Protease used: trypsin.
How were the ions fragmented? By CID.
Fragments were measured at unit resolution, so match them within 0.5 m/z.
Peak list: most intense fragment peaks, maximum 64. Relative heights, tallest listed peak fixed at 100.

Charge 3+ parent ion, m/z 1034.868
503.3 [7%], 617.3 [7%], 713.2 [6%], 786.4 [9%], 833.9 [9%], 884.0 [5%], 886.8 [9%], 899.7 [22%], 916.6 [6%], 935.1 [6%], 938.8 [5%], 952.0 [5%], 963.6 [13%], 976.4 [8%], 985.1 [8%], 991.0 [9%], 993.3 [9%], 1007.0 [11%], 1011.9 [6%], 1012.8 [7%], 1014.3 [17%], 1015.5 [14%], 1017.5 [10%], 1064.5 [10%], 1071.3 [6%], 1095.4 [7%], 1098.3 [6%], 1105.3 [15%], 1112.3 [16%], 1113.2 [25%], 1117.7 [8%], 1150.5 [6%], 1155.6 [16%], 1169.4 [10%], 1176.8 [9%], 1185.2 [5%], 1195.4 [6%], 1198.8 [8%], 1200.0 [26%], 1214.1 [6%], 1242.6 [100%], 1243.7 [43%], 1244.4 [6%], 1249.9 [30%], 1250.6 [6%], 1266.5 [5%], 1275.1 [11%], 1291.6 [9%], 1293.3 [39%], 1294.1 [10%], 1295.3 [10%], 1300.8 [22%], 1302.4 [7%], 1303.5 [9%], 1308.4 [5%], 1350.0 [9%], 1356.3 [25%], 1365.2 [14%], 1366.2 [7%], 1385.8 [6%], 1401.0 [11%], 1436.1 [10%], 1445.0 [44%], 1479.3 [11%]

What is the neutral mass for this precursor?
3101.582 Da, the result of (m/z minus 1.00728) times 3.

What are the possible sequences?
{"TLSCLSTSTDAASVVHSTDLVVEAIVENLK": "confident"}

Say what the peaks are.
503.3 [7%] [y4], 617.3 [7%] [?], 713.2 [6%] [?], 786.4 [9%] [y7], 833.9 [9%] [y15^2 or y24^3], 884.0 [5%] [?], 886.8 [9%] [?], 899.7 [22%] [?], 916.6 [6%] [?], 935.1 [6%] [?], 938.8 [5%] [b19^2], 952.0 [5%] [?], 963.6 [13%] [y28^3], 976.4 [8%] [y18^2], 985.1 [8%] [?], 991.0 [9%] [?], 993.3 [9%] [?], 1007.0 [11%] [?], 1011.9 [6%] [?], 1012.8 [7%] [?], 1014.3 [17%] [y9], 1015.5 [14%] [?], 1017.5 [10%] [?], 1064.5 [10%] [?], 1071.3 [6%] [?], 1095.4 [7%] [?], 1098.3 [6%] [?], 1105.3 [15%] [y21^2], 1112.3 [16%] [?], 1113.2 [25%] [?], 1117.7 [8%] [?], 1150.5 [6%] [?], 1155.6 [16%] [y22^2], 1169.4 [10%] [?], 1176.8 [9%] [?], 1185.2 [5%] [?], 1195.4 [6%] [?], 1198.8 [8%] [?], 1200.0 [26%] [?], 1214.1 [6%] [?], 1242.6 [100%] [?], 1243.7 [43%] [?], 1244.4 [6%] [?], 1249.9 [30%] [y24^2], 1250.6 [6%] [?], 1266.5 [5%] [?], 1275.1 [11%] [?], 1291.6 [9%] [b26-18^2], 1293.3 [39%] [y25^2], 1294.1 [10%] [?], 1295.3 [10%] [?], 1300.8 [22%] [b26^2], 1302.4 [7%] [?], 1303.5 [9%] [?], 1308.4 [5%] [?], 1350.0 [9%] [y26^2], 1356.3 [25%] [b27-18^2], 1365.2 [14%] [b27^2], 1366.2 [7%] [?], 1385.8 [6%] [?], 1401.0 [11%] [?], 1436.1 [10%] [?], 1445.0 [44%] [y28^2], 1479.3 [11%] [?]

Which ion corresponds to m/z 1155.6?
m/z 1155.6 = y22^2; the last 22 residues (TDAASVVHSTDLVVEAIVENLK), charge 2+.

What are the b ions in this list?
b19, b26 and b27.

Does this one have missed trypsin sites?
No.